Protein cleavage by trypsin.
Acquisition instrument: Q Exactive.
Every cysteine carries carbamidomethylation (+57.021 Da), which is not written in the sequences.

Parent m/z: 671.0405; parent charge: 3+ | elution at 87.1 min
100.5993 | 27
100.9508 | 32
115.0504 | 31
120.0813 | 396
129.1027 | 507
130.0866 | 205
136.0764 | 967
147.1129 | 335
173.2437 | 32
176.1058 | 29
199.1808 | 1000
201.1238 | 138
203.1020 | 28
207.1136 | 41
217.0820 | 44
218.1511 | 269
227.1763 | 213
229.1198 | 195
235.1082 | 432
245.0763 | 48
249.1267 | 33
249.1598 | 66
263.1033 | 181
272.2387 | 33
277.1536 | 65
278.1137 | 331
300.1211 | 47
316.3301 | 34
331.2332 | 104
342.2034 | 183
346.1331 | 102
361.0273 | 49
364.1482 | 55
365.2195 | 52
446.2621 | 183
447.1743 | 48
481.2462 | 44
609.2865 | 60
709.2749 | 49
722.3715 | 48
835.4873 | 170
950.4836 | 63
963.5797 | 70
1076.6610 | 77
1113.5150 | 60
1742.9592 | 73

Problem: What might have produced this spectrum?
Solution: LLDFTTDEIKYLLDLAK (almost certain)

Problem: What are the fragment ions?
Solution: 199.1808 -> a2, 136.0764 -> Y immonium, 129.1027 -> y1-H2O, 235.1082 -> DF-CO internal, 120.0813 -> F immonium, 147.1129 -> y1, 218.1511 -> y2, 227.1763 -> b2, 130.0866 -> y1-NH3, 229.1198 -> LD internal, 446.2621 -> y4, 342.2034 -> b3, 263.1033 -> DF internal, 835.4873 -> y7, 201.1238 -> y2-NH3, 331.2332 -> y3, 1076.6610 -> y9, 963.5797 -> y8, 249.1598 -> YL-CO internal, 277.1536 -> YL internal, 364.1482 -> DFT internal, 447.1743 -> TTDE internal, 245.0763 -> DE internal, 217.0820 -> TD internal, 203.1020 -> TT internal

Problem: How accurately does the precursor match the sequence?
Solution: Theoretical m/z 671.0381; mass error +3.6 ppm.